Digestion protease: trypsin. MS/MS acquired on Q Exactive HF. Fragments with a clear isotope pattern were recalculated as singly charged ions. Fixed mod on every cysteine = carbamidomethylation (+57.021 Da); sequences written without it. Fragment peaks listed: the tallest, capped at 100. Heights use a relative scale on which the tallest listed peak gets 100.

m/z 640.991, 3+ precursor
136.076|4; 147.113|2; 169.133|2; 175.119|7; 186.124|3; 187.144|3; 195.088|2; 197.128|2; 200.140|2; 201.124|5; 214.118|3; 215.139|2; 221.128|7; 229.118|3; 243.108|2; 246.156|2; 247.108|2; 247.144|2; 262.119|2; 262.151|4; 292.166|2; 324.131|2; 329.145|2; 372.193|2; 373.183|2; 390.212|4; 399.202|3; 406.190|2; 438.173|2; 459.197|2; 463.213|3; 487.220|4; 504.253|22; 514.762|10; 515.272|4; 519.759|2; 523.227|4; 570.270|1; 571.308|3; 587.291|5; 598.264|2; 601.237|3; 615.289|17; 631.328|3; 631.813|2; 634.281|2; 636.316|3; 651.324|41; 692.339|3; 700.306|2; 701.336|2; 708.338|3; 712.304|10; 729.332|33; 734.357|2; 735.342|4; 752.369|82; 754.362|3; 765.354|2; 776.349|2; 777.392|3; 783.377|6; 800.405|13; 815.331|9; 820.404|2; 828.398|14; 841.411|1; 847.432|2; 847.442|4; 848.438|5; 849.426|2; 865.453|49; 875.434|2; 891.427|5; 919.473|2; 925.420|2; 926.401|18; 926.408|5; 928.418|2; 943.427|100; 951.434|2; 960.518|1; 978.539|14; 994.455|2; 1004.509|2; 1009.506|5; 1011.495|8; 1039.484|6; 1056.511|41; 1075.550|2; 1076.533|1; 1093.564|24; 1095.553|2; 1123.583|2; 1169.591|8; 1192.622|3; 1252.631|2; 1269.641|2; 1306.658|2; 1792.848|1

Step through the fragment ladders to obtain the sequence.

The 3+ precursor ion, m/z 640.991, has neutral mass 1919.951 Da.

y ladder, read from the C-terminal end, beginning with water plus a proton (19.018):
y1 175.119: +156.101 = R
y2 262.151: +87.032 = S
y3 390.212: +128.061 = Q
y4 504.253: +114.041 = N
y5 651.324: +147.071 = F
y6 752.369: +101.045 = T
y7 865.453: +113.084 = L/I
y8 978.539: +113.086 = L/I
y9 1093.564: +115.025 = D
y10 1192.622: +99.058 = V
y ion 1792.848: +600.226 = a gap, left open
Subtracting the last y ion from MH+: 128.11 = K

b series, N-terminal residue first, counted from a proton (1.007):
b2 292.166: +291.159 = a gap consistent with K + Y
b ion 615.289: +323.123 = a gap consistent with H + W
b ion 729.332: +114.043 = N
b ion 828.398: +99.066 = V
b ion 943.427: +115.029 = D
b ion 1056.511: +113.084 = L/I
b ion 1169.591: +113.080 = L/I

Joining the ladders at b 292.166 and y 1792.848: 163.05 = Y

So far the sequence reads KY[323.123 Da]NVDLLTFNQSR, with masses in place of the unread parts. L is written for L/I.

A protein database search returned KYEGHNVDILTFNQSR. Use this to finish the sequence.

- EGH: calculated 323.123, observed 323.123
Total: 1919.949 Da calculated, 1919.951 Da from the precursor.

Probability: 99%
Peak labels: b8 = 943.43 | y6 = 752.37 | y7 = 865.45 | b9 = 1056.51 | y5 = 651.32 | b6 = 729.33 | y9 = 1093.56 | y4 = 504.25 | b8-NH3 = 926.40 | b5 = 615.29 | y8 = 978.54 | b7 = 828.40 | a7 = 800.41 | b6-NH3 = 712.30 | b10 = 1169.59 | y1 = 175.12 | b9-NH3 = 1039.48 | a5 = 587.29 | DI-CO internal = 201.12 | y7-H2O = 847.44 | y3 = 390.21 | imm Y = 136.08 | y2 = 262.15 | y6-NH3 = 735.34 | LT-CO internal = 187.14 | NV-CO internal = 186.12 | y10 = 1192.62 | b8-H2O^2+ = 463.21 | DI internal = 229.12 | NV internal = 214.12 | FN internal = 262.12 | y6-H2O = 734.36 | b11-H2O = 1252.63 | LT internal = 215.14 | EGHN internal = 438.17 | y9-H2O = 1075.55 | NVD internal = 329.15 | LT-H2O internal = 197.13 | a6 = 701.34 | y3-NH3 = 373.18 | b7-NH3^2+ = 406.19 | EGH internal = 324.13 | GH internal = 195.09 | NQ internal = 243.11 | b5-NH3 = 598.26 | b9-H2O^2+ = 519.76 | b2 = 292.17 | b8-H2O = 925.42 | y9-NH3 = 1076.53 | y8-H2O = 960.52 | y15 = 1792.85